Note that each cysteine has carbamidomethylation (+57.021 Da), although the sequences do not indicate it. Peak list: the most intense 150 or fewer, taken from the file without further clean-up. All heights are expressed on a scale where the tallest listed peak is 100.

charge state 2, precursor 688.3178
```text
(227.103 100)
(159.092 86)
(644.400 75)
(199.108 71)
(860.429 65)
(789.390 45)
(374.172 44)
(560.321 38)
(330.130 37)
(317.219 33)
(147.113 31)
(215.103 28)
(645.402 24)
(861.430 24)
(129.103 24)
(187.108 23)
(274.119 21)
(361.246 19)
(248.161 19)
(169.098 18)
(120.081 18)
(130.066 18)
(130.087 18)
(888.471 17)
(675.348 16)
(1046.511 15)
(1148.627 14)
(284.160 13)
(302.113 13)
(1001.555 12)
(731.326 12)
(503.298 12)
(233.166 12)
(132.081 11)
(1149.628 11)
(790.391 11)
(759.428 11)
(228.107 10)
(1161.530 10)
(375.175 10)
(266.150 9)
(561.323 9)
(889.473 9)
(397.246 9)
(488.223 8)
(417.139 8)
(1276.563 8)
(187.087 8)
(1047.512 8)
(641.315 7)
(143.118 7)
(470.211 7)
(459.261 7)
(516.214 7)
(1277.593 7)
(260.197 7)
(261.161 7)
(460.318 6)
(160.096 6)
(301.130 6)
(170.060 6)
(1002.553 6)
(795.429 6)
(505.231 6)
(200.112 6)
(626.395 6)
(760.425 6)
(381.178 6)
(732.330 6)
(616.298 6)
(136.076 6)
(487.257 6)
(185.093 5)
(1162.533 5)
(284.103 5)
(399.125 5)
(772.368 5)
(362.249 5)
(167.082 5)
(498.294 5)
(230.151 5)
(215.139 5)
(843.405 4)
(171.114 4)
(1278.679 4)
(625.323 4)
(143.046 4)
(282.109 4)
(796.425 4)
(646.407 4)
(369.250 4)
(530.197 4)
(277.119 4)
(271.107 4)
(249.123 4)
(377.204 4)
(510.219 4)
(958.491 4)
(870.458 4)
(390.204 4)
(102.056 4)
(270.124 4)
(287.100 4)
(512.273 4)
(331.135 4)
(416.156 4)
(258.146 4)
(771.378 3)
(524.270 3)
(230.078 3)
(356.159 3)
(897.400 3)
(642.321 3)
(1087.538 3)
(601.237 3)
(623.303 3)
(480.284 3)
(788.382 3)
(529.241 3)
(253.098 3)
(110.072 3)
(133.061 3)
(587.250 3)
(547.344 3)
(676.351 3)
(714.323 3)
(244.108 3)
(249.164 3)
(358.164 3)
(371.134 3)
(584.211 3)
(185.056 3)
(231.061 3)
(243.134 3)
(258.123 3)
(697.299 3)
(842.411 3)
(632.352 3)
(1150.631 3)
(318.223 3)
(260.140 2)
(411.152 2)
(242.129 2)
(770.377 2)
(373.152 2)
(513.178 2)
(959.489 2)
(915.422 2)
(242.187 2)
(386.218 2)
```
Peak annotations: 129.103 is y1-H2O, 130.087 is y1-NH3, 147.113 is y1, 159.092 is W immonium, 160.096 is W immonium M+1, 187.108 is a2, 215.103 is b2, 242.187 is y2-H2O, 260.197 is y2, 287.100 is int(NDG), 301.130 is int(GWG), 317.219 is y3, 318.223 is y3 M+1, 330.130 is b3, 331.135 is b3 M+1, 373.152 is int(DWA), 416.156 is int(DGWG), 417.139 is int(DDW), 503.298 is y4, 516.214 is b4, 560.321 is y5, 561.323 is y5 M+1, 587.250 is b5, 675.348 is y6, 676.351 is y6 M+1, 771.378 is y7-H2O, 772.368 is y7-NH3, 789.390 is y7, 790.391 is y7 M+1, 842.411 is y8-H2O, 843.405 is y8-NH3, 860.429 is y8, 861.430 is y8 M+1, 1046.511 is y9, 1047.512 is y9 M+1, 1161.530 is y10, 1162.533 is y10 M+1, 1276.563 is y11
Suggested sequence: VDDWANDGWGLK
Confidence: 0.99
Modifications: none; Elemental formula: C62H86N16O20; Monoisotopic mass: 1374.6204 Da; Mass error: +0.4 ppm; Bond coverage: 11 of 11; Taxon: Homo sapiens; Neutral mass: 1374.621 Da; Cleavage: one end was not made by the enzyme; Order not shown by the fragments: none

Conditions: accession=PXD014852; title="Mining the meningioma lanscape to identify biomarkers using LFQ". Sample species: Homo sapiens. Sample conditions: material: brain tumor tissue; clinical group: meningioma. The enzyme used for digestion was trypsin. MS instrument: Q Exactive | fragmentation: HCD.